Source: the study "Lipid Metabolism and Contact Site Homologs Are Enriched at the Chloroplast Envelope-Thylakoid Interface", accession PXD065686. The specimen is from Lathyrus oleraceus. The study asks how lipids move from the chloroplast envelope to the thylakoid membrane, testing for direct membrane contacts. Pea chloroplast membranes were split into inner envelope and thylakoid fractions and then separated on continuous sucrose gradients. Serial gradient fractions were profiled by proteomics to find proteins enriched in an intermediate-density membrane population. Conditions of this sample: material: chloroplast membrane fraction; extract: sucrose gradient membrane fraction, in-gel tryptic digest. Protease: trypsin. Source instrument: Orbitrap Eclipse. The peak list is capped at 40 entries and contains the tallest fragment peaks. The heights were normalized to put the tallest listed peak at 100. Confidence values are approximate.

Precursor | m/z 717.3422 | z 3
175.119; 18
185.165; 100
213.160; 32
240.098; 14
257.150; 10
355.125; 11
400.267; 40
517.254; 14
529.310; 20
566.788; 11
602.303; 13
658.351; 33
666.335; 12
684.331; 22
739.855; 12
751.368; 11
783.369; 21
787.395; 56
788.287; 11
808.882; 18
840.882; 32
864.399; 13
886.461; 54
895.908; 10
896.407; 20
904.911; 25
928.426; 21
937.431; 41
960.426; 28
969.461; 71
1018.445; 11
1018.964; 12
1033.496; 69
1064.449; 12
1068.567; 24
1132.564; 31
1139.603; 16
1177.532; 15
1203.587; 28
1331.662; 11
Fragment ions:
175.119	y1 +R
400.267	y3 +PK
529.310	y4 +E
658.351	y5 +E
787.395	y6 +E
886.461	y7 +V
1033.496	y8 +M[+15.9949]
517.254	y8^2
1132.564	y9 +V
566.788	y9^2
602.303	y10^2 +A
1331.662	y11 +Q
666.335	y11^2
739.855	y12^2 +M[+15.9949]
783.369	y13^2 +S
840.882	y14^2 +D
904.911	y15^2 +Q
1018.964	y17^2 +VE
213.160	b2 +LV
1018.445	b9
1068.567	y9-CH4SO
1139.603	y10-CH4SO
751.368	y13-CH4SO^2
808.882	y14-CH4SO^2
895.908	y15-H2O^2
896.407	y15-NH3^2
960.426	y16-H2O^2
185.165	a2
Match: LVEQDSM[+15.9949]QAVM[+15.9949]VEEEPKR
Confidence in the match: secure
Elemental formula: C88H148N24O34S2
Error: +0.8 ppm
Backbone bonds with an ion: 16 of 17
Protein match: Septum site-determining protein minD chloroplastic (KIW84_012691, A0A9D5GWZ4)
Location: 312-329
Protein's organism: Pisum sativum
Neutral mass: 2149.005 Da
Residues the ladder does not order: P16-K17